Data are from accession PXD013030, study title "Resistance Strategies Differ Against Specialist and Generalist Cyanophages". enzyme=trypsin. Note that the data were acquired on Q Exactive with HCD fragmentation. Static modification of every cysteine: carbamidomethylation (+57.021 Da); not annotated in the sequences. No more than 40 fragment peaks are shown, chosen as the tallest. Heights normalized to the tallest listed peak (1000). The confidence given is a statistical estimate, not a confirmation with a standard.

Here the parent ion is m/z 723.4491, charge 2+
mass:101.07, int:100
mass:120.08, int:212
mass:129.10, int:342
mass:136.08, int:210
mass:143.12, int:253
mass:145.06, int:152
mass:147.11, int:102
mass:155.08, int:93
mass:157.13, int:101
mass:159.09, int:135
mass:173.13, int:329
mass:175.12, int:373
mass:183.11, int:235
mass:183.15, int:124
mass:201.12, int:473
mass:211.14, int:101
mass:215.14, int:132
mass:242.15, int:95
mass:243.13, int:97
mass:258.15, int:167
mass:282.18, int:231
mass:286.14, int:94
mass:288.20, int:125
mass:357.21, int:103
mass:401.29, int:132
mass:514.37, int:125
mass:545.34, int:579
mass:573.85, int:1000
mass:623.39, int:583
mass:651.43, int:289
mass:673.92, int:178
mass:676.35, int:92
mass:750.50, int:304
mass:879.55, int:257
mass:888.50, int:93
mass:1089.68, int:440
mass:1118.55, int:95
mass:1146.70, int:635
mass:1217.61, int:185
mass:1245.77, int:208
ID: VTVGPLEVHLLLR
Probability correct: 99%
PTMs: none; Monoisotopic mass: 1444.8766 Da; Explained intensity: 76%; Cleavages seen: 11 of 12; Neutral mass: 1444.884 Da
Annotated peaks: 175.12 (y1) | 288.20 (y2) | 401.29 (y3) | 514.37 (y4) | 651.43 (y5) | 750.50 (y6) | 879.55 (y7) | 1089.68 (y9) | 545.34 (y9 2+) | 1146.70 (y10) | 573.85 (y10 2+) | 1245.77 (y11) | 623.39 (y11 2+) | 673.92 (y12 2+) | 201.12 (b2) | 357.21 (b4) | 183.11 (b2-H2O) | 282.18 (b3-H2O) | 173.13 (a2) | 155.08 (int(GP)) | 183.15 (int(PL-CO)) | 211.14 (int(PL)) | 215.14 (int(LE-CO)) | 243.13 (int(LE)) | 258.15 (int(TVG))